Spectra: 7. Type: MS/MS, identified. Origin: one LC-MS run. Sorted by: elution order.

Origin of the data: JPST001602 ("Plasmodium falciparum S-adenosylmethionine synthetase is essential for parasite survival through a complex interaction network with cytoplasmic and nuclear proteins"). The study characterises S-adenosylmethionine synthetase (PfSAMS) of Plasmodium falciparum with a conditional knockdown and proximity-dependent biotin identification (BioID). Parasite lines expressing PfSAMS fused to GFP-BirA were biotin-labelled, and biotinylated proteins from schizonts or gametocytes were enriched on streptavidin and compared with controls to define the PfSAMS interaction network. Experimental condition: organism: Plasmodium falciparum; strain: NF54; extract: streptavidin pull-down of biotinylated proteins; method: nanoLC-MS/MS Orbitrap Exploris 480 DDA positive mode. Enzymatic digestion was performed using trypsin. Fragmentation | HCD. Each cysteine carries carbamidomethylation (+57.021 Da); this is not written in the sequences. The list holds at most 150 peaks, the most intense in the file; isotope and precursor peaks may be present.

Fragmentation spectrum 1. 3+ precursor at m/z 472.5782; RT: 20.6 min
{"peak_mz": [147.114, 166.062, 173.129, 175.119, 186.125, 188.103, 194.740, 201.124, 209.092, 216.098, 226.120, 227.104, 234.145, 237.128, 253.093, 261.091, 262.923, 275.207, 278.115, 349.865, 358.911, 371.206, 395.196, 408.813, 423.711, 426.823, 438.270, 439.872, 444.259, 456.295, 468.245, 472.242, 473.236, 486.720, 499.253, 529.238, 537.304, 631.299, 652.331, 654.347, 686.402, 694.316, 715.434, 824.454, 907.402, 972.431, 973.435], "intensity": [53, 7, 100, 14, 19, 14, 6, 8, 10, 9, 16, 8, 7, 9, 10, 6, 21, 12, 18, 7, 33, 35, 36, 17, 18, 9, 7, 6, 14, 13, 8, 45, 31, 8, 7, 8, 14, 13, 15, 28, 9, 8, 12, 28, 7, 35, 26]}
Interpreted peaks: 147.11 [y1+]; 188.10 [a2+]; 216.10 [b2+]; 275.21 [y2+]; 438.27 [y3+]; 654.35 [y5+]; 824.45 [y7+]
Candidates, best first:
* NTYNVGITDYKK: 99%

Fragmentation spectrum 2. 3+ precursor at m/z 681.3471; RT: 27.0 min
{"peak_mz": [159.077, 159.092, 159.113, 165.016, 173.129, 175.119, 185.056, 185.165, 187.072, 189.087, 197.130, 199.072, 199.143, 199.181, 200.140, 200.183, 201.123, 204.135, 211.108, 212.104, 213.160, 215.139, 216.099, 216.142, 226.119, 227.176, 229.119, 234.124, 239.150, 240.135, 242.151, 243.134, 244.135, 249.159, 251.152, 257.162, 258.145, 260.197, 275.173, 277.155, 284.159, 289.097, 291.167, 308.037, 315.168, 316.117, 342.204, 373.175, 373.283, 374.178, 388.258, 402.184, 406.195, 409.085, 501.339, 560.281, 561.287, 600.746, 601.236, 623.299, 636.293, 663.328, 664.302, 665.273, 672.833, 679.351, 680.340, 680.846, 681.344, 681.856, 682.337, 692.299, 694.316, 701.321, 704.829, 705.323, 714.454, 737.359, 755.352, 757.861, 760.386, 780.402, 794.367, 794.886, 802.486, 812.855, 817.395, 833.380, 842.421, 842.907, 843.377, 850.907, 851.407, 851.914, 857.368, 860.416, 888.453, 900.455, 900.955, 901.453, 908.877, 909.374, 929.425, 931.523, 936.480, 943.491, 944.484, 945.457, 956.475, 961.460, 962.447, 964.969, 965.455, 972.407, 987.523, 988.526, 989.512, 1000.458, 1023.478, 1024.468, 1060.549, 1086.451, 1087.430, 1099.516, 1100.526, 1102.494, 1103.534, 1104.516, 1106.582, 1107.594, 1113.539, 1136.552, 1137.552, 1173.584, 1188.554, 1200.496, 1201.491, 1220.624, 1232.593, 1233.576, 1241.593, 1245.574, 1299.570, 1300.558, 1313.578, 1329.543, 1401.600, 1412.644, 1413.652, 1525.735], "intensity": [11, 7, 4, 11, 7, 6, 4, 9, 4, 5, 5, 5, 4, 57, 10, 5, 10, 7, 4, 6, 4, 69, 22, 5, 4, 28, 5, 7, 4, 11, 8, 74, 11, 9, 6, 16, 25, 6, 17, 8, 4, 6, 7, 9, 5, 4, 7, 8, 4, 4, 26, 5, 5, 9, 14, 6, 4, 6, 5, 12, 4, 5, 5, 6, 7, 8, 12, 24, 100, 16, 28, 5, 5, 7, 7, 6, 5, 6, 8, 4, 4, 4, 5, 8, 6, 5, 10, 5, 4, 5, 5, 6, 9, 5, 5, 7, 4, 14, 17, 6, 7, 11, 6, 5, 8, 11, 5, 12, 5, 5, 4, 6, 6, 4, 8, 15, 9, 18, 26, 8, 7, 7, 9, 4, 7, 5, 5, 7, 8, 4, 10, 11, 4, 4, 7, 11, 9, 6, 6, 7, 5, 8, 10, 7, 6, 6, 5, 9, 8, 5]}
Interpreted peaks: 215.14 [a2+]; 216.14 [a2+ iso1]; 243.13 [b2+]; 244.14 [b2+ iso1]; 257.16 [y2-H2O+]; 258.15 [y2-NH3+]; 275.17 [y2+]; 342.20 [b3+]; 388.26 [y3+]; 501.34 [y4+]; 679.35 [y11++]; 681.34 [precursor+++]; 714.45 [y6+]; 794.37 [y13++]; 850.91 [y14++]; 851.41 [y14++ iso1]; 851.91 [y14++ iso2]; 900.46 [y15++]; 900.96 [y15++ iso1]; 901.45 [y15++ iso2]; 956.48 [y16-NH3++]; 964.97 [y16++]; 1099.52 [b9+]; 1106.58 [y9+]; 1107.59 [y9+ iso1]; 1220.62 [y10+]
Candidates, best first:
* IEVIDDHNYNDNVIIQK: 99%
Likely also present: TNSQVICQIACAHIEGDK, charge 3, m/z 681.99; its peaks: 216.10 [b2+]; 561.29 [y5+]; 1000.46 [y9+]; 1113.54 [y10+]; 1241.59 [y11+]

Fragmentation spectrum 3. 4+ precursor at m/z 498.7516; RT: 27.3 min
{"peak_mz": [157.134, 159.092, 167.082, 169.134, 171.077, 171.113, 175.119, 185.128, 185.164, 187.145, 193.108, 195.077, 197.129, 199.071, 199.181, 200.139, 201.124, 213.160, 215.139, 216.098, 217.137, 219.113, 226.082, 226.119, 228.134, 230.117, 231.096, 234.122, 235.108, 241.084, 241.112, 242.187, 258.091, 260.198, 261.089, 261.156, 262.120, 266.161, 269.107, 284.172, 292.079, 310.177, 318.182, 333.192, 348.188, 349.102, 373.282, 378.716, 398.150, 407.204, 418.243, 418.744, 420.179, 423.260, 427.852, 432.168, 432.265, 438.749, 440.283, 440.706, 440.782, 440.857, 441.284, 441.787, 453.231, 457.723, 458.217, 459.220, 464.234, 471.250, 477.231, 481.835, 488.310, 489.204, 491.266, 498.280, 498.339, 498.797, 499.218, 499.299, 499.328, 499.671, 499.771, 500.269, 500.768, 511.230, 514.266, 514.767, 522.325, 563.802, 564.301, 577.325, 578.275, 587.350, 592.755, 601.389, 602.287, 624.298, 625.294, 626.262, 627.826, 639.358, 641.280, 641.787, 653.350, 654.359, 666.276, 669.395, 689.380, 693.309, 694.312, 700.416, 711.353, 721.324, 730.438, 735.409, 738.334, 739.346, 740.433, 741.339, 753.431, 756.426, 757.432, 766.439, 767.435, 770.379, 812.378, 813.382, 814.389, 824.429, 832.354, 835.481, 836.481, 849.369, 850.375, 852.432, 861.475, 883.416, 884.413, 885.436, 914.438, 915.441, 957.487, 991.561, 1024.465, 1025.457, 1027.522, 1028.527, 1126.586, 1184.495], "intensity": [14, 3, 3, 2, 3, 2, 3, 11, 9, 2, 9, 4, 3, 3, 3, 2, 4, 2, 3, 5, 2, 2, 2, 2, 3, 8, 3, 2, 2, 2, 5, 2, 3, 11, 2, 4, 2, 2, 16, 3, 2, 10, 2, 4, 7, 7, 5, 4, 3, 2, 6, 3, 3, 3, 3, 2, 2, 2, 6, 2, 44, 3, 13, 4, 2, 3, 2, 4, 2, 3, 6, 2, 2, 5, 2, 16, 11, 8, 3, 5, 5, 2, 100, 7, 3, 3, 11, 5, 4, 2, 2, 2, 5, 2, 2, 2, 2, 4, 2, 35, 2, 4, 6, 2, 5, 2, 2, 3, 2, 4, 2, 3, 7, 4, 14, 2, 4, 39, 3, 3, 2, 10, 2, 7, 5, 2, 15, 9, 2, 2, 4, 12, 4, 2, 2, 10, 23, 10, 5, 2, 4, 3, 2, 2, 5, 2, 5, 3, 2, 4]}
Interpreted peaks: 230.12 [y4-H2O++]; 261.16 [y2+]; 348.19 [y3+]; 457.72 [b8++]; 459.22 [y4-H2O+]; 477.23 [y4+]; 514.27 [b9++]; 514.77 [b9++ iso1]; 563.80 [b10++]; 564.30 [b10++ iso1]; 624.30 [y5+]; 627.83 [b11++]; 849.37 [y7-NH3+]; 850.38 [y7-NH3+ iso1]; 914.44 [b8+]; 915.44 [b8+ iso1]; 1027.52 [b9+]; 1028.53 [b9+ iso1]; 1126.59 [b10+]
Candidates, best first:
* VKHDETFGLVQNFESNK: 90%

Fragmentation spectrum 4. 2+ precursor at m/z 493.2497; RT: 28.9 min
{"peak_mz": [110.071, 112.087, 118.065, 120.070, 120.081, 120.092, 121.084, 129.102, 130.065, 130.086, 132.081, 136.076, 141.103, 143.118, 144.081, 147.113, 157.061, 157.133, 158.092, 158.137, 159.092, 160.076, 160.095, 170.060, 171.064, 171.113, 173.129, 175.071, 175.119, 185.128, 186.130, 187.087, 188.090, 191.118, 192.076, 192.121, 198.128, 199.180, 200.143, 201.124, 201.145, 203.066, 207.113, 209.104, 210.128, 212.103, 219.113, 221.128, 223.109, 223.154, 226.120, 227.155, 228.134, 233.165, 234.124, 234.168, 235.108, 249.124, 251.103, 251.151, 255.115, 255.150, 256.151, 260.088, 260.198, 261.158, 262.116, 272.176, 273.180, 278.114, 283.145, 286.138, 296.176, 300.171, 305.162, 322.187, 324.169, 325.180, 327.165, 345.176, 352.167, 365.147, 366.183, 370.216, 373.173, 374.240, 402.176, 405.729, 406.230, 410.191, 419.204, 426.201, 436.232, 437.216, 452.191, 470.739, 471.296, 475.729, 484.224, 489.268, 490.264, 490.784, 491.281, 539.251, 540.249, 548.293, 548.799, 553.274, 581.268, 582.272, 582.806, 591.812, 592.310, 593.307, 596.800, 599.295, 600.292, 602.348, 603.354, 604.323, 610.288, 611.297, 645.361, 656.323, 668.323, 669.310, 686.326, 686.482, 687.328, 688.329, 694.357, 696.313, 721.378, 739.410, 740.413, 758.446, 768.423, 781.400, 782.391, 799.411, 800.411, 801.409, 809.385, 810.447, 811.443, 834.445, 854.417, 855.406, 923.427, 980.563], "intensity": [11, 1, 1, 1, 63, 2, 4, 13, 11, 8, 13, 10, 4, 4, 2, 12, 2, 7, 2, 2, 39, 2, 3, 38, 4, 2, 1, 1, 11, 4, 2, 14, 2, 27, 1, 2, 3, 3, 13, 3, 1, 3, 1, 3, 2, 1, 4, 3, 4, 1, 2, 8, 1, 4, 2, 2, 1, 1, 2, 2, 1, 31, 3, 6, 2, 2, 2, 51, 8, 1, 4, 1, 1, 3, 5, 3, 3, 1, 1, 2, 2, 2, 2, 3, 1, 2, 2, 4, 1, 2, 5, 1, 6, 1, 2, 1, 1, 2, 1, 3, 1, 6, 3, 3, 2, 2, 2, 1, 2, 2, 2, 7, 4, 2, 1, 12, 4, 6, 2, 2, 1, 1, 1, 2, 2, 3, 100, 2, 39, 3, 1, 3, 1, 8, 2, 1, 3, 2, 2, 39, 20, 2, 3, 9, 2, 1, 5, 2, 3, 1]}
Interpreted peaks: 112.09 [immonium R-NH3]; 120.08 [immonium F]; 121.08 [immonium F iso1]; 136.08 [immonium Y]; 158.09 [y1-NH3+]; 159.09 [immonium W]; 160.10 [immonium W iso1]; 173.13 [IS-CO internal]; 175.12 [y1+]; 201.12 [IS internal]; 223.11 [SY-CO internal]; 251.10 [SY internal]; 272.18 [a2+]; 273.18 [a2+ iso1]; 278.11 [YN internal]; 300.17 [b2+]; 305.16 [y2-NH3+]; 322.19 [y2+]; 365.15 [SYN internal]; 419.20 [y3-NH3+]; 436.23 [y3+]; 599.30 [y4+]; 600.29 [y4+ iso1]; 686.33 [y5+]; 687.33 [y5+ iso1]; 688.33 [y5+ iso2]; 781.40 [y6-H2O+]; 782.39 [y6-NH3+]; 799.41 [y6+]; 800.41 [y6+ iso1]; 801.41 [y6+ iso2]
Candidates, best first:
* WISYNFR: 99%

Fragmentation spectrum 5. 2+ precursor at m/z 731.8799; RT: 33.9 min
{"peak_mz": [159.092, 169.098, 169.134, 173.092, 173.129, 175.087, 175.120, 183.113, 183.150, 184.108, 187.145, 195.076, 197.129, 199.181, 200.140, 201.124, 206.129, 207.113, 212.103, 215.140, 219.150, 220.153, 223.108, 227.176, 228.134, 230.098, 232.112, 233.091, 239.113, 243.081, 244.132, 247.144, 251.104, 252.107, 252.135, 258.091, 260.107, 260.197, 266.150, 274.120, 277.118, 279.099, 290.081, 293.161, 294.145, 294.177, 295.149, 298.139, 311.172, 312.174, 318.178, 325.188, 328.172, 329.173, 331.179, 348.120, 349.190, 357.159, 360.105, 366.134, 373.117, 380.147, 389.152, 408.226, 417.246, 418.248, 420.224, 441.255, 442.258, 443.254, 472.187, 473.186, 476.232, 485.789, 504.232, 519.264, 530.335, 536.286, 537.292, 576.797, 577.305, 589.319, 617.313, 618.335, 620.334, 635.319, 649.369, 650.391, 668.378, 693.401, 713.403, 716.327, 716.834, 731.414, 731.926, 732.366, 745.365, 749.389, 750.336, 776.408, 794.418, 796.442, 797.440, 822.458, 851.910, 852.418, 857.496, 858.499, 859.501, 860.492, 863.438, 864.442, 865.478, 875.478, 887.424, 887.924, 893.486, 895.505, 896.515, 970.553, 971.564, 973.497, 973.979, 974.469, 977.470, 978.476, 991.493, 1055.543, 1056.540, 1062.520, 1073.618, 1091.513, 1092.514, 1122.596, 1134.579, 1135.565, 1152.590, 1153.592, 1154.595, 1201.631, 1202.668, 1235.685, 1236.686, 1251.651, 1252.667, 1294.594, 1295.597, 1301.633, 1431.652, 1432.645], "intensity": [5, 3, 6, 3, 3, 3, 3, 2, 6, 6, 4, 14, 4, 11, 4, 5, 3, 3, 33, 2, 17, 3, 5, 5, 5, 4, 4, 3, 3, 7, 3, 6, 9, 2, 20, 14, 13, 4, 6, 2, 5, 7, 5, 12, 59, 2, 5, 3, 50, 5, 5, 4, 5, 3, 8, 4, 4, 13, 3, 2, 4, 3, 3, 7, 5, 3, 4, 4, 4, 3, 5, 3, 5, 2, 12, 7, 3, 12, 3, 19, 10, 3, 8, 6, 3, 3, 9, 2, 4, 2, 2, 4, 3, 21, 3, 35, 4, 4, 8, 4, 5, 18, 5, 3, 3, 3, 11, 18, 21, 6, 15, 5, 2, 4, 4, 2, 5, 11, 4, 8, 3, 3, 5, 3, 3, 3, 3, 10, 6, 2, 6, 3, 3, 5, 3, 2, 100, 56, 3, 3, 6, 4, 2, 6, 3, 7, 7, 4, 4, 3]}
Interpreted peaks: 169.13 [PV-CO internal]; 184.11 [a2+]; 195.08 [b2-NH3+]; 197.13 [PV internal]; 212.10 [b2+]; 219.15 [VF-CO internal]; 220.15 [VF-CO internal iso1]; 230.10 [PC-CO internal]; 247.14 [VF internal]; 258.09 [PC internal]; 293.16 [b3-H2O+]; 294.15 [b3-NH3+]; 295.15 [b3-NH3+ iso1]; 311.17 [b3+]; 312.17 [b3+ iso1]; 325.19 [y6++]; 357.16 [VPC internal]; 408.23 [b4+]; 504.23 [PCVF internal]; 519.26 [y5-NH3+]; 536.29 [y5+]; 537.29 [y5+ iso1]; 576.80 [y10++]; 617.31 [PCVFI internal]; 649.37 [y6+]; 796.44 [y7+]; 797.44 [y7+ iso1]; 895.51 [y8+]; 896.52 [y8+ iso1]; 1055.54 [b9+]; 1056.54 [b9+ iso1]; 1135.57 [y10-NH3+]; 1152.59 [y10+]; 1153.59 [y10+ iso1]; 1154.60 [y10+ iso2]; 1251.65 [y11+]
Candidates, best first:
* NPVPCVFIQGGFK: 99%
Likely also present: VCETIPMVLVGNK, charge 2, m/z 730.39; its peaks: 260.11 [b2+]; 318.18 [y3+]; 389.15 [b3+]; 417.25 [y4+]; 530.34 [y5+]; 857.50 [y8+]

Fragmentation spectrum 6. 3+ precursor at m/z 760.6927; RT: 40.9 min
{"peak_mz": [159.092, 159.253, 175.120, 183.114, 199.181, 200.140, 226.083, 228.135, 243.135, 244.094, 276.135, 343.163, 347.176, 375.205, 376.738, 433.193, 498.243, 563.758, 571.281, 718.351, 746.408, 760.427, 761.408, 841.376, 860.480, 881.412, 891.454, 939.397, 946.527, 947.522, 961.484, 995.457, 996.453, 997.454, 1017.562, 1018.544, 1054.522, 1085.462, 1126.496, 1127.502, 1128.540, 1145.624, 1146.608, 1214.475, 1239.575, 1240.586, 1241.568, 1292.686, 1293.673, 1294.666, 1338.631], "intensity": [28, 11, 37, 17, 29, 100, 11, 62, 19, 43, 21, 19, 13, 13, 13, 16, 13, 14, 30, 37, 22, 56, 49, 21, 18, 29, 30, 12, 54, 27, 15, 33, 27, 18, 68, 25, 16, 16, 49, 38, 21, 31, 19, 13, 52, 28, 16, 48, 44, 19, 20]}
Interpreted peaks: 175.12 [y1+]; 200.14 [a2+]; 228.14 [b2+]; 343.16 [NDI internal]; 563.76 [y8++]; 571.28 [y4+]; 718.35 [y5+]; 881.41 [y6+]; 995.46 [y7+]; 996.45 [y7+ iso1]; 997.45 [y7+ iso2]; 1126.50 [y8+]; 1127.50 [y8+ iso1]; 1239.58 [y9+]; 1240.59 [y9+ iso1]
Candidates, best first:
* INENDINEVLMNYFCVHR: 99%

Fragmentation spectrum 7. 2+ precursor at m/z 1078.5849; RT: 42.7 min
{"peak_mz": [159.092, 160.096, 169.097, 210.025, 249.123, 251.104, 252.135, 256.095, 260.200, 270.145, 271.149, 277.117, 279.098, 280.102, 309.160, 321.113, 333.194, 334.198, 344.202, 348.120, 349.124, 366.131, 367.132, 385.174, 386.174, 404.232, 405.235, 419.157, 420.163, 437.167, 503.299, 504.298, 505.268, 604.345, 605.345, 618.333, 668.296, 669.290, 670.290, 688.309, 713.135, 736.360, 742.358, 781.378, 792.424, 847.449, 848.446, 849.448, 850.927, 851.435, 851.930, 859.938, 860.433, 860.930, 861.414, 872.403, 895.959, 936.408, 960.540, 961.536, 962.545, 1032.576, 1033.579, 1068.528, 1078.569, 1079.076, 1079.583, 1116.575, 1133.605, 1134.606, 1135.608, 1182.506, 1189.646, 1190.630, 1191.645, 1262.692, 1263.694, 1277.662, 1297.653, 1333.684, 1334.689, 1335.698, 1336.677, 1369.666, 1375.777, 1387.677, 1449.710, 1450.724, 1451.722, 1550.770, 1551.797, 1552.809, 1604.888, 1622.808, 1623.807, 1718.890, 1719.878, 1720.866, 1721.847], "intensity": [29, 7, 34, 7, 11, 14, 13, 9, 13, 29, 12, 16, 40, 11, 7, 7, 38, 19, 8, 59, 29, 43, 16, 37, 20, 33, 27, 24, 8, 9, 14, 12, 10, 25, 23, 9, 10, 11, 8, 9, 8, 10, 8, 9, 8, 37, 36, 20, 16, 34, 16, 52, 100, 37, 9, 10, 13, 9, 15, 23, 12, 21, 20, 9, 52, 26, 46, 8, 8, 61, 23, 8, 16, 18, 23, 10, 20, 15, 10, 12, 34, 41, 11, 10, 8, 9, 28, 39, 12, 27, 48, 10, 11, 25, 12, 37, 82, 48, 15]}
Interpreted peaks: 249.12 [a2+]; 260.20 [y2+]; 277.12 [b2+]; 668.30 [b5+]; 781.38 [b6+]; 1116.58 [y10-H2O+]; 1134.61 [y10+]; 1135.61 [y10+ iso1]; 1262.69 [y11+]; 1375.78 [y12+]
Candidates, best first:
* EFLYDLIKPGVYTIEDLK: 90%
Likely also present: YDSAPATDGSGTALGWTVAWK, charge 2, m/z 1077.52; its peaks: 279.10 [b2+]; 333.19 [y2+]; 366.13 [b3+]; 404.23 [y3+]; 437.17 [b4+]; 503.30 [y4+]; 604.35 [y5+]; 847.45 [y7+]; 1189.65 [y11+]; 1333.68 [y13+]